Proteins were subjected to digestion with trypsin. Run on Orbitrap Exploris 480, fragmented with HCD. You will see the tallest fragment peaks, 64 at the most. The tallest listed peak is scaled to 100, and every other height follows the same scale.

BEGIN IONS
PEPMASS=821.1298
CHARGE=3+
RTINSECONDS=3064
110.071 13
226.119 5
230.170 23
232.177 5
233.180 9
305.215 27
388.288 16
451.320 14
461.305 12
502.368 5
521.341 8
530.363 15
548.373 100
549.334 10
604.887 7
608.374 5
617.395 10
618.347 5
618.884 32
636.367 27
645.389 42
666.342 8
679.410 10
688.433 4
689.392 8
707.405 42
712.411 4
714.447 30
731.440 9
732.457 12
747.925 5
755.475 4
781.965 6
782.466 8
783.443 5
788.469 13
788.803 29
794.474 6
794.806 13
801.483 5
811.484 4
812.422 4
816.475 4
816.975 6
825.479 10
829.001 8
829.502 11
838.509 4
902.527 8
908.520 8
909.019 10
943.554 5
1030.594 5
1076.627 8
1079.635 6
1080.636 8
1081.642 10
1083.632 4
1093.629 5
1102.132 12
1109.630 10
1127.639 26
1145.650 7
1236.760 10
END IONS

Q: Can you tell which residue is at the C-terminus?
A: It is lysine (K).

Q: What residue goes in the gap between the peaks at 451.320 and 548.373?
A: The two peaks differ by 97.053; this matches proline (P), residue mass 97.053.

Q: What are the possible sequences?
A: (tmtpro)-PFSAPK(tmtpro)PQTSPS(ph)PK(tmtpro) 95%

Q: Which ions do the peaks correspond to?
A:
internal PQ	226.12
whole tag	305.22
y1	451.32
a2	521.34
y2-H2O	530.36
y2	548.37
b2	549.33
a3	608.37
y3-H3PO4	617.40
b6 2+	618.88
b3	636.37
a4	679.41
internal SAPK(tmtpro)	688.43
b4-H2O	689.39
b4	707.41
y4-H3PO4	714.45
b8 2+	731.44
internal PK(tmtpro)PQ	755.48
b9 2+	781.97
b9 2+ isotope	782.47
parent-H3PO4 3+	788.47
parent-H3PO4 3+ isotope	788.80
y5-H3PO4	801.48
y4	812.42
b10-H2O 2+	816.48
b10-H2O 2+ isotope	816.98
b10 2+	825.48
y10-H3PO4 2+	829.00
y10-H3PO4 2+ isotope	829.50
y6-H3PO4	902.53
b12-H3PO4 2+	908.52
b12-H3PO4 2+ isotope	909.02
internal PK(tmtpro)PQTS	943.55
y7-H3PO4	1030.59
y8-H3PO4	1127.64
b6	1236.76

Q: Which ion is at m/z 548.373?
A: Ion: y2. m/z: 548.373. Corresponds to the last 2 residues (PK), charge 1+.